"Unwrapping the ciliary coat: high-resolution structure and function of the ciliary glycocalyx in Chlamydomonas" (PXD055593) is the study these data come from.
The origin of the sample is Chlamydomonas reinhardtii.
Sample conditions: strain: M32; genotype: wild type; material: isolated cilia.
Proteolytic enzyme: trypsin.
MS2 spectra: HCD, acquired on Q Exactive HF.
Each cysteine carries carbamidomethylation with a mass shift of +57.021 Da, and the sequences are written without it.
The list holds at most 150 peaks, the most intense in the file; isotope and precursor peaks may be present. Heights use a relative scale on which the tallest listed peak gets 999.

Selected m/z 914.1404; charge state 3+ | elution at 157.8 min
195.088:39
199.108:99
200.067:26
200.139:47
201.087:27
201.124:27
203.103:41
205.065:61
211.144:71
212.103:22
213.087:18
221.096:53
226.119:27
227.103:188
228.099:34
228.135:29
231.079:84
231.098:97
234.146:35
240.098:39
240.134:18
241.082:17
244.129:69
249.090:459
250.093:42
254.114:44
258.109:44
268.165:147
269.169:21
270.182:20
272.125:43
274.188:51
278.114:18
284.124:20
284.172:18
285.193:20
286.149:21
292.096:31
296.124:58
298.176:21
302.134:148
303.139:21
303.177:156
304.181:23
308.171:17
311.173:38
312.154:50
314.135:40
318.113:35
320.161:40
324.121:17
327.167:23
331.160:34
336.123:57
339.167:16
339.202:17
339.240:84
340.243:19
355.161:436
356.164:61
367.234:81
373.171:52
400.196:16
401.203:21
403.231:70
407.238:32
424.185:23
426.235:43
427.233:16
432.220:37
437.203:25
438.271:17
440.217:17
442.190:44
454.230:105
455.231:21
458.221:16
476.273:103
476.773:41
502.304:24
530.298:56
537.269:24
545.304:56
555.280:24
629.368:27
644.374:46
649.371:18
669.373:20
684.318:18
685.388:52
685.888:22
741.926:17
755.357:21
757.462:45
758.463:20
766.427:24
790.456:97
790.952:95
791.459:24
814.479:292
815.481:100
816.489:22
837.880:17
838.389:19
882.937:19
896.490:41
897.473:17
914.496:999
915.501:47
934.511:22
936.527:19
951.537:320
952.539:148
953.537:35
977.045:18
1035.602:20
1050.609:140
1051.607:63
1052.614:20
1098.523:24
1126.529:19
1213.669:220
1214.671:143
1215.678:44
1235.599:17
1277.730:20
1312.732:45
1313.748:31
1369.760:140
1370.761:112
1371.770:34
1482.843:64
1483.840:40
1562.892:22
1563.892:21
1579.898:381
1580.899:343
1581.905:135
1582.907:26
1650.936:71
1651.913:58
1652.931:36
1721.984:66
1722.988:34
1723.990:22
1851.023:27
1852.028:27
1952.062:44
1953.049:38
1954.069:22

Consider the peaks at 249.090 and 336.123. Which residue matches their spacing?
gap=87.033; residue=serine (S); residue mass=87.032

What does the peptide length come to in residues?
The peptide has 26 residues.

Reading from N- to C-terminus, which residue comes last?
That is arginine (R).

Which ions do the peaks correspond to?
ion	m/z
int. HG	195.09
int. PE-CO	199.11
int. QV-CO	200.14
int. EA	201.09
int. VT	201.12
int. TE-CO	203.10
int. PL	211.14
int. TE-H2O	213.09
a2	221.10
int. PE	227.10
int. QV	228.14
b2-H2O	231.08
int. TE	231.10
int. EQ-H2O	240.10
int. AAP	240.13
b2	249.09
b2 M+1	250.09
int. EQ	258.11
int. PLG	268.17
int. PLG M+1	269.17
int. LGV	270.18
b3-CH4SO	272.13
int. TEA-H2O	284.12
y3-NH3	286.15
int. SPE-H2O	296.12
int. TEA	302.13
int. TEA M+1	303.14
y3	303.18
y3 M+1	304.18
int. HGL	308.17
int. SPE	314.14
b3-H2O	318.11
int. GVY	320.16
b3	336.12
int. APLG	339.20
int. PEQ	355.16
int. PEQ M+1	356.16
int. PLGV	367.23
int. TEAA	373.17
int. YVH	400.20
int. VTEA	401.20
int. VHGL	407.24
y4	432.22
int. SPEQ	442.19
int. PEQV	454.23
int. PEQV M+1	455.23
y9 2+	476.27
y9 2+ M+1	476.77
int. PLGVY	530.30
y5	545.30
int. PEQVT	555.28
int. PLGVYV	629.37
y6	644.37
int. PEQVTE	684.32
y13 2+	685.39
y13 2+ M+1	685.89
y14 2+	741.93
y7	757.46
y7 M+1	758.46
y15 2+	790.46
y15 2+ M+1	790.95
y15 2+ M+2	791.46
y8	814.48
y8 M+1	815.48
y8 M+2	816.49
y9-NH3	934.51
y9	951.54
y9 M+1	952.54
y9 M+2	953.54
y10	1050.61
y10 M+1	1051.61
y10 M+2	1052.61
y11	1213.67
y11 M+1	1214.67
y11 M+2	1215.68
y12	1312.73
y13	1369.76
y13 M+1	1370.76
y13 M+2	1371.77
y14	1482.84
y14 M+1	1483.84
y15	1579.90
y15 M+1	1580.90
y15 M+2	1581.91
y15 M+3	1582.91
y16	1650.94
y17	1721.98
y17 M+1	1722.99
y17 M+2	1723.99
y18	1851.02
y18 M+1	1852.03
y19	1952.06
y19 M+1	1953.05

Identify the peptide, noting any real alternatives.
M[+15.9949]TSPEQVTEAAPLGVYVHGLVLEGAR, 99%